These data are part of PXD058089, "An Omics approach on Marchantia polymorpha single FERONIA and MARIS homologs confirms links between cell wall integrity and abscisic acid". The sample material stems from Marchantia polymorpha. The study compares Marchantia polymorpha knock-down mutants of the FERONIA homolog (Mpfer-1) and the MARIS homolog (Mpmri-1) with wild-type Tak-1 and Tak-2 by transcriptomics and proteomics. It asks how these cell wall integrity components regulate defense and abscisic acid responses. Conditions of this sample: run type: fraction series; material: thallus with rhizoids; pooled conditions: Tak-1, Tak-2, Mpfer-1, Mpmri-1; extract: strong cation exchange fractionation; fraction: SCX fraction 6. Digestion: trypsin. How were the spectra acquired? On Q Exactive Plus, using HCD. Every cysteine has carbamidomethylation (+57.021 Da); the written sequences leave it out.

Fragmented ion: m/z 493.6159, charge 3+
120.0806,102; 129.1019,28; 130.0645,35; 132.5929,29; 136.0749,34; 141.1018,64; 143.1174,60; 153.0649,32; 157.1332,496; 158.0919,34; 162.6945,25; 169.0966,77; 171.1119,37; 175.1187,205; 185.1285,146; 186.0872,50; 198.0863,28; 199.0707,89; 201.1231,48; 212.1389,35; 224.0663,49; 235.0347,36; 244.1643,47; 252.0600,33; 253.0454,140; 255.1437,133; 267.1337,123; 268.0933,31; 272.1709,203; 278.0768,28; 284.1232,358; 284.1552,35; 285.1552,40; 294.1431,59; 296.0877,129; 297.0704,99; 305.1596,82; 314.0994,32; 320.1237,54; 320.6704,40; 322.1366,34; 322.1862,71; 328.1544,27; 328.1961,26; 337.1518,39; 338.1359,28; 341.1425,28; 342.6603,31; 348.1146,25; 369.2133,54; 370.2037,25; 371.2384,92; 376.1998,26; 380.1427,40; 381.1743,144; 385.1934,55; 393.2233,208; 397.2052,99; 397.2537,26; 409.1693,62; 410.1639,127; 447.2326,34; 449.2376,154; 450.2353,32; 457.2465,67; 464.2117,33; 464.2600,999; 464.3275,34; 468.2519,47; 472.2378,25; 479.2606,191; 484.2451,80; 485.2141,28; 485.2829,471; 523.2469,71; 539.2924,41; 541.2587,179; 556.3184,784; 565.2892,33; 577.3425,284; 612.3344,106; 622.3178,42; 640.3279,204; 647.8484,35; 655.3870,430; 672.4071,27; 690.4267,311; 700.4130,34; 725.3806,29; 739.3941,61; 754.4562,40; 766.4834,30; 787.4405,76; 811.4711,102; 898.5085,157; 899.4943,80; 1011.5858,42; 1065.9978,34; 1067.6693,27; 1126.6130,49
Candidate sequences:
1. ALPADLSGVVANVPR (99%)
Modifications: none
Molecular formula: C65H111N19O20
Calculated mass: 1477.8253 Da
Precursor mass error: +0.4 ppm
Explained intensity: 42%
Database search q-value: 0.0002
Organism: Marchantia polymorpha
Observed mass: 1477.826 Da
Annotation:
- 556.32: y5
- 157.13: a2
- 485.28: y4
- 655.39: y6
- 284.12: int PAD
- 175.12: y1
- 272.17: y2
- 541.26: int PADLSG
- 898.51: y9
- 185.13: b2
- 255.14: y2-NH3
- 811.47: y8
- 397.21: int LPAD
- 371.24: y3
- 369.21: y7-NH3++
- 1126.61: y11
- 1011.59: y10
- 539.29: y5-NH3
- 285.16: int VAN
- 754.46: y7
- 647.85: y13++
- 158.09: y1-NH3
- 450.24: b5-H2O
- 725.38: b8
- 328.20: y6++